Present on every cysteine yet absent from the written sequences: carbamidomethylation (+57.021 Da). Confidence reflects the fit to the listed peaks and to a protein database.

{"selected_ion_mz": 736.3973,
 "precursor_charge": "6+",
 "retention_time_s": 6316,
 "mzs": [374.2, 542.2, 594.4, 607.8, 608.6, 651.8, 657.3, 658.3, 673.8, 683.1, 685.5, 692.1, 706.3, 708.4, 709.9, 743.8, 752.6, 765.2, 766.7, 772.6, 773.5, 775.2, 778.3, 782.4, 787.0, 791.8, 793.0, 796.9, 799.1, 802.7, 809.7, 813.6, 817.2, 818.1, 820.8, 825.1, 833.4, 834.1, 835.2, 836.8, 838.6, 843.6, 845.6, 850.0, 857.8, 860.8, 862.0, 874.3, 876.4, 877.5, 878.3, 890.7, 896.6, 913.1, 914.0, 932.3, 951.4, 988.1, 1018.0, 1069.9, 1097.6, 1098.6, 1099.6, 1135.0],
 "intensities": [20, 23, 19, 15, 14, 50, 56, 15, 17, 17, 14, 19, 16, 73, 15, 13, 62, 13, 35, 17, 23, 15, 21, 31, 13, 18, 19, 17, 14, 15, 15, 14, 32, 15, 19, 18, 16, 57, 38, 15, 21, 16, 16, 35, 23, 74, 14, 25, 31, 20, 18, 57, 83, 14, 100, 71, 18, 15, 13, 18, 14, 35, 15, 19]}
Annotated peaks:
| m/z | ion |
|---|---|
| 542.2 | b5+ or b10++ |
| 651.8 | y11++ |
| 657.3 | b6+ |
| 658.3 | b6+ isotope |
| 708.4 | y12++ |
| 772.6 | y6+ |
| 782.4 | b15++ |
| 896.6 | y16++ |
| 951.4 | b9-H2O+ or y25+++ |
| 1135.0 | y20++ |
ID: DQKAVDAKLLPAIKAIPNMKEYLAASFALSN[+0.9840]GDRPHLMKF
Chance of being right: 70%
Runners-up: none close
Observed mass: 4412.340 Da

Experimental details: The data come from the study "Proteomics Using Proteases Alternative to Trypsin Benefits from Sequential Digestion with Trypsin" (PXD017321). Organism: Schizosaccharomyces pombe OY26. Sample conditions: strain: oy26; material: whole cell lysate; extract: in-gel digest with AspN. The digesting enzyme was Asp-N. Instrument: LTQ Orbitrap Elite, CID. Fragment m/z values are accurate only to about 0.5.